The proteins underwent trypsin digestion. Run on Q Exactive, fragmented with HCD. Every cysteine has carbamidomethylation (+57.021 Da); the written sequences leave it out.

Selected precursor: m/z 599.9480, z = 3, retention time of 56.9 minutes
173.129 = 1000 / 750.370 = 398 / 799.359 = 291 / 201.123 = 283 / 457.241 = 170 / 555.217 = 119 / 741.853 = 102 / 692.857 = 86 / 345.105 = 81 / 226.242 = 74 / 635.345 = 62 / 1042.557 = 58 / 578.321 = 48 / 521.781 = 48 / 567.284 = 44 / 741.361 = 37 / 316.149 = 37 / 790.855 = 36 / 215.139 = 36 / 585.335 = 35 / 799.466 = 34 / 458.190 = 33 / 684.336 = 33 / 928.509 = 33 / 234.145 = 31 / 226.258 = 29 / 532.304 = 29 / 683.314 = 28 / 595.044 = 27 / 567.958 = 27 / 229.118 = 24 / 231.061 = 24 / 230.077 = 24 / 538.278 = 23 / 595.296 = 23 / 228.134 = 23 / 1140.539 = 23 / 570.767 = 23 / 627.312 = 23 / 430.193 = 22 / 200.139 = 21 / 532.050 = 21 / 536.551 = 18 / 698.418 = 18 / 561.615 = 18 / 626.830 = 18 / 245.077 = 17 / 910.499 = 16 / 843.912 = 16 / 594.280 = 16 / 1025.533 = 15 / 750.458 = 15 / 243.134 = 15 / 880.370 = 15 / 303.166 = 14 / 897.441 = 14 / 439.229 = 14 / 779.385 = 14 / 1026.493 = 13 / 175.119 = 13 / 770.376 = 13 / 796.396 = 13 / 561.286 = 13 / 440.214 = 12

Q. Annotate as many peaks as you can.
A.
ion	m/z
y2+	234.145
y5+	555.217
y6+	683.314
y7+	796.396
y8+	897.441
y9+	1026.493
y10+	1140.539
y10++	570.767
y11++	627.312
y12++	684.336
y13++	741.853
y14++	799.359
b2+	201.123
b3+	316.149
y3-H3PO4+	303.166
y5-H3PO4+	457.241
y6-H3PO4+	585.335
y7-H3PO4+	698.418
y8-H3PO4+	799.466
y8-H2O++	440.214
y9-H3PO4+	928.509
y10-H3PO4+	1042.557
y10-H3PO4++	521.781
y11-H3PO4++	578.321
y12-H3PO4++	635.345
y13-H3PO4++	692.857
y14-H3PO4++	750.370
y14-NH3++	790.855
a2+	173.129
p-H3PO4+++	567.284
p-NH3+++	594.280
int NL-CO	200.139
int TL	215.139
int NL	228.134
int LD	229.118
int DN	230.077
int DD	231.061
int DDN	345.105
int LDDN	458.190

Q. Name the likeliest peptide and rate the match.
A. SLDDNLNETLKPGS(+79.97)SK
Confidence in the match: 85%
Other candidates: SLDDNLNETLKPGSS(+79.97)K [15%]

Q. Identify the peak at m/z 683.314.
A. The peak at m/z 683.314 is y6+: the last 6 residues (KPGSSK), charge 1+.

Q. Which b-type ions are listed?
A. b2 and b3.

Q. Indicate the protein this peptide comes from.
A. Calmodulin-binding domain-containing protein (At5g39380, A0A654G6U6), residues 81 to 96.

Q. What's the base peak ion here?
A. m/z: 173.129 | Ion: a2+ | Description: the first 2 residues (SL), charge 1+, minus CO